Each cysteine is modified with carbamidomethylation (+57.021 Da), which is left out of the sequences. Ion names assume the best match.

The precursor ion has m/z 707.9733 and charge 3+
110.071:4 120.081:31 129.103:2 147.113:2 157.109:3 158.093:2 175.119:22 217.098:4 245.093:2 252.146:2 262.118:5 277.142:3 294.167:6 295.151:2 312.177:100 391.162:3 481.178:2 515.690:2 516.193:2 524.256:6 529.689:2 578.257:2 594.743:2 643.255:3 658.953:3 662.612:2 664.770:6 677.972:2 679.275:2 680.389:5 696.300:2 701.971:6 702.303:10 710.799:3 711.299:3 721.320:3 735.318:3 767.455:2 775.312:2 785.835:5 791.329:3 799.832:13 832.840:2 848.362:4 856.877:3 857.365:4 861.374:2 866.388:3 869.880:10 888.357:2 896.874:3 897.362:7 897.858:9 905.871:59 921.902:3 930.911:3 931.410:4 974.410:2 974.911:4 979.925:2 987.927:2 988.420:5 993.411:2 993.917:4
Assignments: no assignments
Putative peptide: unassigned
Measured neutral mass: 2120.898 Da

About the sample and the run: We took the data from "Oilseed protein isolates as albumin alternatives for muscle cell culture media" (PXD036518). Sample conditions: organism: Glycine max; material: soybean protein isolate; extract: alkaline extraction, acid precipitation, soluble at pH 7.2, ultrafiltration 3 kDa. The protein sample was treated with trypsin for digestion. Which instrument and fragmentation? Orbitrap Exploris 480 and HCD.